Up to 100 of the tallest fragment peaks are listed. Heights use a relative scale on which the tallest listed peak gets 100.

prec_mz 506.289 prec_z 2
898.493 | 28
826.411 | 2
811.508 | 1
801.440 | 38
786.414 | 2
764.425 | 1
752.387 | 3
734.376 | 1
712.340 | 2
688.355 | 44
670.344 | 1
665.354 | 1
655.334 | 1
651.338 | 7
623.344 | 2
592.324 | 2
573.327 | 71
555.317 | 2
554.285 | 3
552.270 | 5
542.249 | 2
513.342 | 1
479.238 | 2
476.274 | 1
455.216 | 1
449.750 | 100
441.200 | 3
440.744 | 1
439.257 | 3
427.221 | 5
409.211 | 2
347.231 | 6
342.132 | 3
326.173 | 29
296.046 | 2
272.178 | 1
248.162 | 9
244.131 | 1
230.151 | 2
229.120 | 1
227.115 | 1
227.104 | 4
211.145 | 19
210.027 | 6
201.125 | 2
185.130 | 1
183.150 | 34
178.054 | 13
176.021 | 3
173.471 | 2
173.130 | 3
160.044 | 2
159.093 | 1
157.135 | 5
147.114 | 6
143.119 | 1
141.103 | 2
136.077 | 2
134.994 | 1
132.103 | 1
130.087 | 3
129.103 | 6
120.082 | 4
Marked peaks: {"147.11": "y1+", "248.16": "y2+", "347.23": "y3+", "476.27": "y4+", "573.33": "y5+", "688.36": "y6+", "801.44": "y7+", "898.49": "y8+", "449.75": "y8++", "211.15": "b2+", "439.26": "b4+", "665.35": "b6+", "764.43": "b7+", "129.10": "y1-H2O+", "130.09": "y1-NH3+", "230.15": "y2-H2O+", "555.32": "y5-H2O+", "670.34": "y6-H2O+", "440.74": "y8-H2O++", "183.15": "a2+", "173.13": "VT-CO internal", "201.13": "VT internal", "227.10": "PE internal", "229.12": "LD internal", "326.17": "PLD internal", "342.13": "DPE internal", "427.22": "PEVT internal", "441.20": "DPEV internal", "455.22": "LDPE internal", "552.27": "PLDPE internal", "651.34": "PLDPEV internal"}
Ranking:
  IPLDPEVTK [0.99]
Cleavages seen: 8 of 8
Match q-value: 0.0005

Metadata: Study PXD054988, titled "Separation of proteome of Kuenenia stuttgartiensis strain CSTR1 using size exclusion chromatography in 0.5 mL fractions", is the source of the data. The sample was obtained from Candidatus Kuenenia stuttgartensis. French press lysis, SEC (Superdex 200, 100 mM ammonium bicarbonate), GAPDH internal standard, DTT/IAA, trypsin digestion, C18 desalting, nano-LC-MS/MS on Orbitrap Fusion, 60 min gradient. Sample conditions: run type: fraction series; strain: CSTR1; material: cell extract; extract: size exclusion fraction F17 (0.5 mL); fraction: F17. Cleavage enzyme: trypsin. Instrument: Orbitrap Fusion; fragmentation: HCD.